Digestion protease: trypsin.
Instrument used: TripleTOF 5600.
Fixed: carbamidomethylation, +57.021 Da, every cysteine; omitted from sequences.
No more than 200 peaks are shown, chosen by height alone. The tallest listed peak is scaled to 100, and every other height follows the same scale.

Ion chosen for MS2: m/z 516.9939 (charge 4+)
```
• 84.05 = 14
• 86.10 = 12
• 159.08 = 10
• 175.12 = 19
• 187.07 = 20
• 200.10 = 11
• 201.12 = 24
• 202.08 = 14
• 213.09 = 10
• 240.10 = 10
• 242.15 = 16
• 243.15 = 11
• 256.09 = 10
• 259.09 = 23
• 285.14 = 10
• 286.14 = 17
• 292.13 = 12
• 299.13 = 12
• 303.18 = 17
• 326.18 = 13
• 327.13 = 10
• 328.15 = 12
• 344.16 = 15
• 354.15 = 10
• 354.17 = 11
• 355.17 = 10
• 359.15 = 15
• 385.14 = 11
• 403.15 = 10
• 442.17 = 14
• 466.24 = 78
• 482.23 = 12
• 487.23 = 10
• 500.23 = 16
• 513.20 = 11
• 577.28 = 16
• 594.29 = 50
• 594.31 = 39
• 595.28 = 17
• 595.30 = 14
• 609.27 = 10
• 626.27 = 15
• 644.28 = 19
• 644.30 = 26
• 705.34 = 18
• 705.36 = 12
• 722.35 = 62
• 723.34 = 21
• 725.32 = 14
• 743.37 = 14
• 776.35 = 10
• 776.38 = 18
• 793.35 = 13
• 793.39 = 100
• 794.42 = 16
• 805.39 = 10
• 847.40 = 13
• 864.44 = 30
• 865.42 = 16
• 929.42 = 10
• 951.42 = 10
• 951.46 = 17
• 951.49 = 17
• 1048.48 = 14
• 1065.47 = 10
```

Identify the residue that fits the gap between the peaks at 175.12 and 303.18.
Subtraction gives 128.06, which matches the residue mass of glutamine (Q) (128.06).

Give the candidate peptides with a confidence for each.
EELQSGVDAANSAAQQYQR
Estimated confidence: very high, 99%

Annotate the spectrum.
[(793.39, "y_6+"), (466.24, "y_3+"), (722.35, "y_5+"), (594.29, "y_4+"), (864.44, "y_7+"), (259.09, "b_2+"), (187.07, "int DA"), (175.12, "y_1+"), (644.28, "b_6+"), (776.38, "y_6-NH3+"), (705.34, "y_5-NH3+"), (303.18, "y_2+"), (951.46, "y_8+"), (595.28, "y_11-H2O++"), (577.28, "y_4-NH3+"), (500.23, "b_4+"), (359.15, "int SGVD"), (626.27, "b_6-H2O+"), (595.30, "y_4+ isotope"), (202.08, "int NS"), (1048.48, "y_9-NH3+"), (743.37, "b_7+"), (847.40, "y_16++"), (292.13, "int QY"), (354.17, "b_3-H2O+"), (200.10, "int AQ"), (929.42, "b_9+"), (159.08, "int SA")]

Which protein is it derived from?
Ras GTPase-activating-like protein IQGAP1 (IQGAP1, P46940), residues 369 to 387.

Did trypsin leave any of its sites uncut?
The peptide contains none.

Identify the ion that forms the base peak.
The peak at m/z 793.39 is y_6+: the last 6 residues (AQQYQR), charge 1+.